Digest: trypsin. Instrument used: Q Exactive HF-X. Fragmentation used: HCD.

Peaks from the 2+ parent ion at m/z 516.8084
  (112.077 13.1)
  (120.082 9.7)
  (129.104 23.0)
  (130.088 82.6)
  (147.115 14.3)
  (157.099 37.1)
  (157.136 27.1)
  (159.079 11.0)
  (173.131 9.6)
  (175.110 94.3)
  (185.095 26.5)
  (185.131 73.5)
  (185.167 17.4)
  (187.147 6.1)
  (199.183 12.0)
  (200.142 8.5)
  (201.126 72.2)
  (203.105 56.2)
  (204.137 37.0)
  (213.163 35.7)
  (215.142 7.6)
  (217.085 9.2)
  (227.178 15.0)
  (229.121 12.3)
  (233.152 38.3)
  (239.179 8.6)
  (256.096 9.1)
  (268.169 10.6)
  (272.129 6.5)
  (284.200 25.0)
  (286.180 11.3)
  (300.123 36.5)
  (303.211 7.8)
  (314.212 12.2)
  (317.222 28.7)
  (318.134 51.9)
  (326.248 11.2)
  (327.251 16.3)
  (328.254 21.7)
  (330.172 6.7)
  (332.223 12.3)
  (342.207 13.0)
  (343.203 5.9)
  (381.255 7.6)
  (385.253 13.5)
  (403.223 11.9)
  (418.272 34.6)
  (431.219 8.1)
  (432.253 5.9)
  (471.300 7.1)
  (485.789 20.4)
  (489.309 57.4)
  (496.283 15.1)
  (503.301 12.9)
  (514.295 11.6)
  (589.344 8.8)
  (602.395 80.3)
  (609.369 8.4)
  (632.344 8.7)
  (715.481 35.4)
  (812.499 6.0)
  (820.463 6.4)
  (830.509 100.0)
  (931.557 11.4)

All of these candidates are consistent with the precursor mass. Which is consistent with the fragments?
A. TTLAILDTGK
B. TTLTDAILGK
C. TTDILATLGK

C fits best. Matching b and y ions: 5 for A, 6 for B and 12 for C.

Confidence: 0.99
Peak assignments:
y1-H2O: 129.104
y1-NH3: 130.088
y1: 147.115
int LA-CO: 157.136
a2: 175.110
b2-H2O: 185.095
int LA: 185.131
int TL-CO: 187.147
int IL-CO: 199.183
int DI-CO: 201.126
b2: 203.105
y2: 204.137
int TL: 215.142
int TD: 217.085
int IL: 227.178
int DI: 229.121
int LAT-H2O: 268.169
int LAT: 286.180
b3-H2O: 300.123
y3: 317.222
b3: 318.134
int TDI: 330.172
int DIL: 342.207
int ATLG: 343.203
a4: 403.223
y4: 418.272
b4: 431.219
y5-H2O: 471.300
y5: 489.309
y6: 602.395
y7: 715.481
y8-H2O: 812.499
y8: 830.509
y9: 931.557